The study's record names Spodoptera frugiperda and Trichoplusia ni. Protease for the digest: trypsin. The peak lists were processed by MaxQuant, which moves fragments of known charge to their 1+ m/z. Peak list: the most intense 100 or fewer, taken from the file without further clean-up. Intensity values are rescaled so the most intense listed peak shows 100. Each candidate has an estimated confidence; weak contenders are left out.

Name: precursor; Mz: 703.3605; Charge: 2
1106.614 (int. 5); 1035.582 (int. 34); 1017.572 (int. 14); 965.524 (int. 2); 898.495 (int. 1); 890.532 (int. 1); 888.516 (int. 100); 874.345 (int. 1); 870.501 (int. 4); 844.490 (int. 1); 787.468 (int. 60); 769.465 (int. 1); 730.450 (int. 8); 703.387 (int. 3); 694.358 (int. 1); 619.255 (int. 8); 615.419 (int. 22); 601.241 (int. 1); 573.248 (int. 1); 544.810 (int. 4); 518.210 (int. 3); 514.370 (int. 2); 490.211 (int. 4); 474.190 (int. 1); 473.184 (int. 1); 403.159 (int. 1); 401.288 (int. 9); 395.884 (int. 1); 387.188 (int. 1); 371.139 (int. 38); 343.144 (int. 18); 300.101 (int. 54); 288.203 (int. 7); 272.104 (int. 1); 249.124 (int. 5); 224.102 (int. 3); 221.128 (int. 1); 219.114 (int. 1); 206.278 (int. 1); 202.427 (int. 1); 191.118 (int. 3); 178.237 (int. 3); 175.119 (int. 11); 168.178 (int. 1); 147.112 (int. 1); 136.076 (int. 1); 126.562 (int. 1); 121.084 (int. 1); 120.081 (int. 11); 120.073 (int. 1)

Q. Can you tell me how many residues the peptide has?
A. 13 amino acid residues.

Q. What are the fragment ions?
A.
m/z 120.081: F immonium
m/z 121.084: F immonium 13C
m/z 175.119: y1
m/z 191.118: internal AF-CO
m/z 219.114: internal AF
m/z 221.128: internal FT-CO
m/z 249.124: internal FT
m/z 272.104: a3
m/z 288.203: y2
m/z 300.101: b3
m/z 343.144: a4
m/z 371.139: b4
m/z 387.188: internal GDTL
m/z 401.288: y3
m/z 490.211: a5
m/z 514.370: y4
m/z 518.210: b5
m/z 544.810: y10-H2O^2
m/z 601.241: b6-H2O
m/z 615.419: y5
m/z 619.255: b6
m/z 694.358: precursor-H2O^2
m/z 730.450: y6
m/z 787.468: y7
m/z 870.501: y8-H2O
m/z 874.345: b9-H2O
m/z 888.516: y8
m/z 1017.572: y9-H2O
m/z 1035.582: y9
m/z 1106.614: y10

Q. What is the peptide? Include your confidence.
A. [-17.0265]-QGMAFTGDTLLIR [high, 99%]

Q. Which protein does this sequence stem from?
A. Persulfide dioxygenase ETHE1, mitochondrial (LOC113495810, A0A7E5VQF9, Trichoplusia ni), residues 163 to 175.

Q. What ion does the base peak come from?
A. Peak at m/z 888.516, assigned y8: the last 8 residues (TGDTLLIR), charge 1+.